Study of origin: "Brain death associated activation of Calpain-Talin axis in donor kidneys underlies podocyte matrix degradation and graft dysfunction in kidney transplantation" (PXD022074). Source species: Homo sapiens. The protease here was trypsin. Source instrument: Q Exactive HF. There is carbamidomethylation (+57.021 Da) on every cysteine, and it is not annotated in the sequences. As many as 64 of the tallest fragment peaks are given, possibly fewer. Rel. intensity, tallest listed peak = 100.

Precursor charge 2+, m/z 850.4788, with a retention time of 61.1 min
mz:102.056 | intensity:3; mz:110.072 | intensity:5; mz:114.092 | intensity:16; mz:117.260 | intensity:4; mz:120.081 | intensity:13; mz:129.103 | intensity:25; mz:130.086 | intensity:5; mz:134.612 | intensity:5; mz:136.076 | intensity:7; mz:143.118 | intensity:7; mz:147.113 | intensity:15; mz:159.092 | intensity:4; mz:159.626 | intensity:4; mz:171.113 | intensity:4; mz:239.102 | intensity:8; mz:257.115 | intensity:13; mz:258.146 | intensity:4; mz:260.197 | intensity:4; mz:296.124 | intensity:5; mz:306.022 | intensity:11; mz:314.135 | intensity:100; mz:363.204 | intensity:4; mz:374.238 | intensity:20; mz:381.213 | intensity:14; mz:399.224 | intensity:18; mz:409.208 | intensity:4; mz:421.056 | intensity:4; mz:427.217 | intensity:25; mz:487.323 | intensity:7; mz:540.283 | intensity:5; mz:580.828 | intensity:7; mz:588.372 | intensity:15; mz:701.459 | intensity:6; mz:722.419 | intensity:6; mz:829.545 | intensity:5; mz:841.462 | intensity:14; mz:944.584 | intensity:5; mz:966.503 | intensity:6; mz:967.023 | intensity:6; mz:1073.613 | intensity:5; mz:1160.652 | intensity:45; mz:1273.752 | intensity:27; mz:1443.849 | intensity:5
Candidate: [Acetyl]-VDGILSEDKLTIGGIK (prob. 80%)
Peak labels: 102.06 [imm(E)] | 114.09 [a1] | 129.10 [y1-H2O] | 130.09 [y1-NH3] | 143.12 [internal GI-CO] | 147.11 [y1] | 171.11 [internal GI] | 239.10 [b2-H2O] | 257.12 [b2] | 260.20 [y2] | 296.12 [b3-H2O] | 314.14 [b3] | 374.24 [y4] | 399.22 [a4] | 409.21 [b4-H2O] | 427.22 [b4] | 487.32 [y5] | 580.83 [y11 2+] | 588.37 [y6] | 701.46 [y7] | 722.42 [y14 2+] | 829.55 [y8] | 841.46 [parent-H2O 2+] | 944.58 [y9] | 1073.61 [y10] | 1160.65 [y11] | 1273.75 [y12] | 1443.85 [y14]